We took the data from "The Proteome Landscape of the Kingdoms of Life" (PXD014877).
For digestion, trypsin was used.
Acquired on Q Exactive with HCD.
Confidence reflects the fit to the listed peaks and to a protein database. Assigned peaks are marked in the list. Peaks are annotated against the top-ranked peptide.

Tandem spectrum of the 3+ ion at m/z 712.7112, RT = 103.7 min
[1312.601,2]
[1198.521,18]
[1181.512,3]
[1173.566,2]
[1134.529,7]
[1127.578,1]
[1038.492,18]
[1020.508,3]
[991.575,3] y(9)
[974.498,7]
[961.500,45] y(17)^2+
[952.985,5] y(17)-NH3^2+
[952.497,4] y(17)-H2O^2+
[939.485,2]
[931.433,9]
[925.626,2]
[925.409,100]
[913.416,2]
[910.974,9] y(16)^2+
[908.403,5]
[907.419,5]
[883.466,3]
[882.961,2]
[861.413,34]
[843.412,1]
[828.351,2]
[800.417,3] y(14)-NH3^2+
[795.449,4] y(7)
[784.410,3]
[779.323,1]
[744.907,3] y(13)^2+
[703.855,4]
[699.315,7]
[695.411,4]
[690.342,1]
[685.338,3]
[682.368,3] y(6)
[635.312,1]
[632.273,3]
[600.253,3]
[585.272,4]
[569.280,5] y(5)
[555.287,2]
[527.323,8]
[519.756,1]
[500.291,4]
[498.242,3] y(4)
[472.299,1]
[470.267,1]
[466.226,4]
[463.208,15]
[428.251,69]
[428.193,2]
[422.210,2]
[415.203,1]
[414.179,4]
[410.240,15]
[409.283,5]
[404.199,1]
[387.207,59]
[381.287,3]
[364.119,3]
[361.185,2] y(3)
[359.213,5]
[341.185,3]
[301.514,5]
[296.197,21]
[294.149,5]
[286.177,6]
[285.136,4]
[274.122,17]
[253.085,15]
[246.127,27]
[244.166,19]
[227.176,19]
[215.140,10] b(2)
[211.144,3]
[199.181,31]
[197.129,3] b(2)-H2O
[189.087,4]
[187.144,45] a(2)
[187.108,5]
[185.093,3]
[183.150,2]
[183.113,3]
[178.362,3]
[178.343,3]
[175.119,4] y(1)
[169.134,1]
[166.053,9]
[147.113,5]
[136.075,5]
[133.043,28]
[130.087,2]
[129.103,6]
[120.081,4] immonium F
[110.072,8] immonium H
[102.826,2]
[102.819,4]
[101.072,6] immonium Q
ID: TITGFQTH(cam)TTPVLLAHGER - medium, 70%
Neutral mass: 2135.112 Da